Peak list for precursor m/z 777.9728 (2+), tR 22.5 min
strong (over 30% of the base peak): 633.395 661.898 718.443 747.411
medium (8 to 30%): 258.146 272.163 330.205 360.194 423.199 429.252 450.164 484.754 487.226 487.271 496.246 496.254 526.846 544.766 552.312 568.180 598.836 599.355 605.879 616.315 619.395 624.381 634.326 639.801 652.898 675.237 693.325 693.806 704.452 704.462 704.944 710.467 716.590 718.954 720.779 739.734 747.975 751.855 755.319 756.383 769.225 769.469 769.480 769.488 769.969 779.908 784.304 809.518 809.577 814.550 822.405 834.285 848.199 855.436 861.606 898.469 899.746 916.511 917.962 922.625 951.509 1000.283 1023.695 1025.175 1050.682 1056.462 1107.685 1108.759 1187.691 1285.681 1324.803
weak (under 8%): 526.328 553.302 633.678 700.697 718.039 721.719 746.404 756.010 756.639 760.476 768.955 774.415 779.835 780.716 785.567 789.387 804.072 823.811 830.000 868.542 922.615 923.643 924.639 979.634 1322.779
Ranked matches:
  [+42.0106]-AKKRIAVIGAGASGLT	0.99
Molecular formula: C68H123N21O20; Calculated mass: 1553.9253 Da; Precursor error: +3.7 ppm; Explained intensity: 28%; Protein's organism: Mus musculus; Measured neutral mass: 1553.931 Da
Identified fragments:
- 746.404: y9
- 916.511: y11
- 710.467: b6
- 922.615: b8
- 979.634: b9
- 1050.682: b10
- 1107.685: b11
- 633.395: b13^2
- 1322.779: b14
- 661.898: b14^2
- 718.443: b15^2
- 272.163: y3-H2O
- 624.381: b13-H2O^2
- 652.898: b14-H2O^2
- 768.955: precursor-H2O^2
- 769.469: precursor-NH3^2
- 258.146: internal SGL
- 769.969: precursor-NH3^2 isotope

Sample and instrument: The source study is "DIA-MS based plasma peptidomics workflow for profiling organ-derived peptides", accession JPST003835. Derived from Mus musculus. Sample conditions: material: liver; extract: endogenous peptide extract. Enzyme: none (no digestion step). MS/MS acquired on timsTOF HT.